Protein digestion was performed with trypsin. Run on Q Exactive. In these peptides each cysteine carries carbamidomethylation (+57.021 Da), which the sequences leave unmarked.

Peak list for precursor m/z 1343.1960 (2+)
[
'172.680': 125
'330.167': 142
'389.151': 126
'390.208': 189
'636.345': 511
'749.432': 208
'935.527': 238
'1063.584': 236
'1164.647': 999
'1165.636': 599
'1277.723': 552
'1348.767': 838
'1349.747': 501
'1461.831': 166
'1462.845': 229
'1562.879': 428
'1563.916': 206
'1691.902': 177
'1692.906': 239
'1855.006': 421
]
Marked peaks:
1164.647: y10
1348.767: y12
1277.723: y11
636.345: y5
1562.879: y14
1855.006: y16
1692.906: y15 isotope
935.527: y8
1063.584: y9
1462.845: y13 isotope
749.432: y6
390.208: y3
1691.902: y15
1461.831: y13
330.167: b3
389.151: int LCD
Leading candidate: LDTLCDLYETLAITQSVIFVNTR (very strong)
Modified residues: only the fixed ones
Molecular formula: C119H193N29O39S
Theoretical neutral mass: 2684.3731 Da
Mass error: +1.6 ppm
Bonds covered: 13 of 22
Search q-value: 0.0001
Observed mass: 2684.377 Da